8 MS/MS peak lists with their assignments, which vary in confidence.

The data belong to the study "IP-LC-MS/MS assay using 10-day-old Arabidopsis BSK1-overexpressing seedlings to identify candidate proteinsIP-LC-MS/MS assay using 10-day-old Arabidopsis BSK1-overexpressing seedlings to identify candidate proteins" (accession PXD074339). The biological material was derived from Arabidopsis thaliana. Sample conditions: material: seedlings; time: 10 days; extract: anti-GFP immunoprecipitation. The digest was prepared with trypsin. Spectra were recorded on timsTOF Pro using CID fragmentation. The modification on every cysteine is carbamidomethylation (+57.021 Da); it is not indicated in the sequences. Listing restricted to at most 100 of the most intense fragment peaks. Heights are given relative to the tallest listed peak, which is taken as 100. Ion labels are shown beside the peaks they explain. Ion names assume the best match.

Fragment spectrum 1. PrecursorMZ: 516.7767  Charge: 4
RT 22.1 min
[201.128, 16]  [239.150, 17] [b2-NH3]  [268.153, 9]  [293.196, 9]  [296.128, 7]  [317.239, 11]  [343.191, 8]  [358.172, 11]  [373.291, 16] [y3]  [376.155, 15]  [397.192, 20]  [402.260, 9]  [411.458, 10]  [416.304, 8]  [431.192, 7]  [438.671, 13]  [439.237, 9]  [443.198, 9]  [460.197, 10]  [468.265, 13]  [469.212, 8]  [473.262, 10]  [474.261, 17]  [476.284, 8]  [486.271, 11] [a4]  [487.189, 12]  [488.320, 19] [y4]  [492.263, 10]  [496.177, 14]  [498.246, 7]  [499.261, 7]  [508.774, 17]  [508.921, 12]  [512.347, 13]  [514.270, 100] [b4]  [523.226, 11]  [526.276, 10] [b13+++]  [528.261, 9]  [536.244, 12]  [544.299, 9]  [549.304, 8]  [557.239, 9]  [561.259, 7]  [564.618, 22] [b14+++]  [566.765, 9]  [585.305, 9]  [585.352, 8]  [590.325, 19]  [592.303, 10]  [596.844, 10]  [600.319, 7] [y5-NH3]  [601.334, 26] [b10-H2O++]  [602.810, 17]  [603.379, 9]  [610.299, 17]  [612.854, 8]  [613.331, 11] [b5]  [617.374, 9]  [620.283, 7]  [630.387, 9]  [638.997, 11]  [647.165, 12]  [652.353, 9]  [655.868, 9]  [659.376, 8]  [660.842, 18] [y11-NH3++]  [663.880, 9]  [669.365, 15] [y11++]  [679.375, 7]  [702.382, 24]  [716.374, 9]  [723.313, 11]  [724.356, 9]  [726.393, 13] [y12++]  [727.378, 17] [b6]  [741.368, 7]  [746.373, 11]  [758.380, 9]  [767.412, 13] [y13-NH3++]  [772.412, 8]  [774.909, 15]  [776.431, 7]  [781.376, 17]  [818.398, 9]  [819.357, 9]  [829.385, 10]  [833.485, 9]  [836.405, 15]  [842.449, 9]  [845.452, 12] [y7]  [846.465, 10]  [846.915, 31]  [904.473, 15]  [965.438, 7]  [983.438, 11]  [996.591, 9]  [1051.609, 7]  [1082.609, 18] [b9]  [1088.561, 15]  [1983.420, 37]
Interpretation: VREEVNNLKHNNEDLLK (0.90)

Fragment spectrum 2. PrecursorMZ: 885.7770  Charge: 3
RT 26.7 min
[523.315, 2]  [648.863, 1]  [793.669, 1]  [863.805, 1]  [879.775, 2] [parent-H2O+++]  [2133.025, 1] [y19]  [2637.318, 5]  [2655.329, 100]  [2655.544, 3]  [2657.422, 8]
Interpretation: EKHKGSFETIHIQDSTGHEFATR (0.60)

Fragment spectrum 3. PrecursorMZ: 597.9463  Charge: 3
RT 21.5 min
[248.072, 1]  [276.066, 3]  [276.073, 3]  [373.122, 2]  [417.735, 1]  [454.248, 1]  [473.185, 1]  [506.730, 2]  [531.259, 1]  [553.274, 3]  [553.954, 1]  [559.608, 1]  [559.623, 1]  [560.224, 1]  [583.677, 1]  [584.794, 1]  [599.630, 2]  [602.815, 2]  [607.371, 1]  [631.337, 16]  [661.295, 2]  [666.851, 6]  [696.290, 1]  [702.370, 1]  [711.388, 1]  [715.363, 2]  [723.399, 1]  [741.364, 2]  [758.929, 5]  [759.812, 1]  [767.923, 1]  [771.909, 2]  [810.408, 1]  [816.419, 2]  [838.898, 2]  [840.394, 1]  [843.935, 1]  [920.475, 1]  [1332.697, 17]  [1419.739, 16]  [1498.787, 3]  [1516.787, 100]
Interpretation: unknown

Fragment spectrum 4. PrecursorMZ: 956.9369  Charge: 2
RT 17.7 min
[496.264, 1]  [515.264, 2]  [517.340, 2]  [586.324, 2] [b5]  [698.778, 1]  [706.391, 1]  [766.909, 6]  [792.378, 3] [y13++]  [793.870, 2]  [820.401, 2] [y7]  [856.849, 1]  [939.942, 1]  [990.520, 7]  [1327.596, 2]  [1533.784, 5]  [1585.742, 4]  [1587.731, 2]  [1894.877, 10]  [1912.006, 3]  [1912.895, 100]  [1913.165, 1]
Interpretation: EEAKKDNYDDVTVCAR (0.60)

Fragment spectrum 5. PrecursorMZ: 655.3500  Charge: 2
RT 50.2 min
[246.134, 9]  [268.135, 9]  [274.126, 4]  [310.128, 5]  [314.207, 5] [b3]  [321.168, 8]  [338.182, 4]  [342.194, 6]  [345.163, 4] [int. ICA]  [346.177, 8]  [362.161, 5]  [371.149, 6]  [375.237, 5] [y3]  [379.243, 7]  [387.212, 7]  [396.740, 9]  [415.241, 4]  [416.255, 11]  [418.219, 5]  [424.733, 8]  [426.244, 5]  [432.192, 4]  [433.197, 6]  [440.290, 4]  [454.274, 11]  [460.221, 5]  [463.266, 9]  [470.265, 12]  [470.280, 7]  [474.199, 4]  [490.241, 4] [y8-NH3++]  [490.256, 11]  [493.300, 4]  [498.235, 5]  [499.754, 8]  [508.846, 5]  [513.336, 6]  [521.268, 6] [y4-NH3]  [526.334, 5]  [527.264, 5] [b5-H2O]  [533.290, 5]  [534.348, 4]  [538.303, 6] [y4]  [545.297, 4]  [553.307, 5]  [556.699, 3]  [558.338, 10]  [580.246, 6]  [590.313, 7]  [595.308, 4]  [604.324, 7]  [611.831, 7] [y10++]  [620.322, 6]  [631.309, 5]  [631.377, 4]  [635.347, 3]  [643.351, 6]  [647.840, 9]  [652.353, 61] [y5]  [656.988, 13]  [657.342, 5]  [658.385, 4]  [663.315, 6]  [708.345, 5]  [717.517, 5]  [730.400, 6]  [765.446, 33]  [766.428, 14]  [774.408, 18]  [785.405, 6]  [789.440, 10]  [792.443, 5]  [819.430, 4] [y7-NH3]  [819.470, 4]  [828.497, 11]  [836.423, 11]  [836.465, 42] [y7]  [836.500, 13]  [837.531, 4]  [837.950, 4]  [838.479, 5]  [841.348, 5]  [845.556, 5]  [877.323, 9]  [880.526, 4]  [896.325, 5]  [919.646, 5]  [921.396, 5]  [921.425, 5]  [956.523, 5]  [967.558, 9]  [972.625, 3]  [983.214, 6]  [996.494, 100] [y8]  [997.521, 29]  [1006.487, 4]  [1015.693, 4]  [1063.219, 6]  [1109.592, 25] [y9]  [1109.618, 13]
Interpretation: SLICALNYISR (0.99)

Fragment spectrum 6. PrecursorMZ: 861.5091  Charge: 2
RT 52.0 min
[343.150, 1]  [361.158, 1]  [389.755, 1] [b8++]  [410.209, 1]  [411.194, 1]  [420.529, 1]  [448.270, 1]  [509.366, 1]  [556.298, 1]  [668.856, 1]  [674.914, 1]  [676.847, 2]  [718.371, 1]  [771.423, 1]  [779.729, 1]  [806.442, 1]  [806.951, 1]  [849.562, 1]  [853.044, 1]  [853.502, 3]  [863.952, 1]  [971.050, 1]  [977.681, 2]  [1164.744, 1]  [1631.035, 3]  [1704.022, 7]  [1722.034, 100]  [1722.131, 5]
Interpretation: RAVPLALGLLCISNPK (0.60)

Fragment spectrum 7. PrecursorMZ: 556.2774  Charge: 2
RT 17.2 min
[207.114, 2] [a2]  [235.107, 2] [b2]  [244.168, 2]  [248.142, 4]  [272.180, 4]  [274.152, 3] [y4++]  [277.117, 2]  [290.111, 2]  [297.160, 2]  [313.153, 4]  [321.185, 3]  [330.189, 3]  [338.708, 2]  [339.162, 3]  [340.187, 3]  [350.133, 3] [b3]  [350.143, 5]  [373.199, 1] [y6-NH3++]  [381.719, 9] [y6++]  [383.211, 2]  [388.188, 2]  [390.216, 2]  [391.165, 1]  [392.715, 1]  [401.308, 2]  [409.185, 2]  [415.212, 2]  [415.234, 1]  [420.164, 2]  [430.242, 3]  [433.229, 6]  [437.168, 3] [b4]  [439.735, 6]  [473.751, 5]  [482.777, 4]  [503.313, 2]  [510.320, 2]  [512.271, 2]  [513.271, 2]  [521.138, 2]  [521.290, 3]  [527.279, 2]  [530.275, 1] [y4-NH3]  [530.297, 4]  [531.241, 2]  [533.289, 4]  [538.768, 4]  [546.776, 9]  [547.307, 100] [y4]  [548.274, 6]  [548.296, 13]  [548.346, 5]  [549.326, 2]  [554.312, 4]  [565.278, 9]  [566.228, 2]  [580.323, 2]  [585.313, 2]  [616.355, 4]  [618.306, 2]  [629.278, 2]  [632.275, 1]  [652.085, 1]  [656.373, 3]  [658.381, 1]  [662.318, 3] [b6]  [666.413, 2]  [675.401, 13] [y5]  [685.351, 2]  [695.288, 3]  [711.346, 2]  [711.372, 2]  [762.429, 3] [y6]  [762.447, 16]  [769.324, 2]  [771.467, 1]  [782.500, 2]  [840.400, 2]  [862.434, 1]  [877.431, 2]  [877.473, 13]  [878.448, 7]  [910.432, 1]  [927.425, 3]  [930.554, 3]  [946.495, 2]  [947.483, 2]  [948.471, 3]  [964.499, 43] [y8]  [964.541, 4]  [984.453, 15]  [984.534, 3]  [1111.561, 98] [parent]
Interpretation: FSDSKPQFR (0.95)

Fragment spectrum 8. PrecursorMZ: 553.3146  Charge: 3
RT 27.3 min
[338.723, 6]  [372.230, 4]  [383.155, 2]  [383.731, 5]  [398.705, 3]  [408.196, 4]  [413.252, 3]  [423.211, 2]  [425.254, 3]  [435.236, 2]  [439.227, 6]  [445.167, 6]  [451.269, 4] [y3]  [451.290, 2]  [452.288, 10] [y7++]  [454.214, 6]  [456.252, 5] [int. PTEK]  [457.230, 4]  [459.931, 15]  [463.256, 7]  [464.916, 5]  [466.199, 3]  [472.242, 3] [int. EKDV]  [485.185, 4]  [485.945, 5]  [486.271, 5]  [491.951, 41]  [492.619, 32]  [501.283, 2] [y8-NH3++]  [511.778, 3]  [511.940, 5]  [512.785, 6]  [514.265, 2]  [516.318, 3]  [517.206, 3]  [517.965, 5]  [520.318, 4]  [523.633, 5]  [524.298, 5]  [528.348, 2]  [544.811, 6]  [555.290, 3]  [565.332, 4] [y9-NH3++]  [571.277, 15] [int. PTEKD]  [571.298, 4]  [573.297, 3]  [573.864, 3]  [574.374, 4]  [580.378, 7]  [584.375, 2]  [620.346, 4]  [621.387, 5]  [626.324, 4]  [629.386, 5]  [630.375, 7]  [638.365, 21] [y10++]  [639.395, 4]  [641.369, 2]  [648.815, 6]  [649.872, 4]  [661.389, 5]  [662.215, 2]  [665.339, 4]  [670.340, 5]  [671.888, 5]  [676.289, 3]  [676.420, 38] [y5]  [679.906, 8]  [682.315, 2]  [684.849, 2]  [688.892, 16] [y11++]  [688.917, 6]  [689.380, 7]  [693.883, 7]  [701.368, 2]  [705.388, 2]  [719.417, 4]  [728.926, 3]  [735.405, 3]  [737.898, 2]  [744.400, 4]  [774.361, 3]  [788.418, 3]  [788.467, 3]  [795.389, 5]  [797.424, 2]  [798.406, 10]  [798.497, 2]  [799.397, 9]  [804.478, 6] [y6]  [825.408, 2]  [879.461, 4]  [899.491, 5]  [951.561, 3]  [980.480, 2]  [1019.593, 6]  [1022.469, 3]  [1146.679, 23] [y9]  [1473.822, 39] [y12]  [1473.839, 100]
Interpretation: ALPTEKDVQPKIYR (0.99)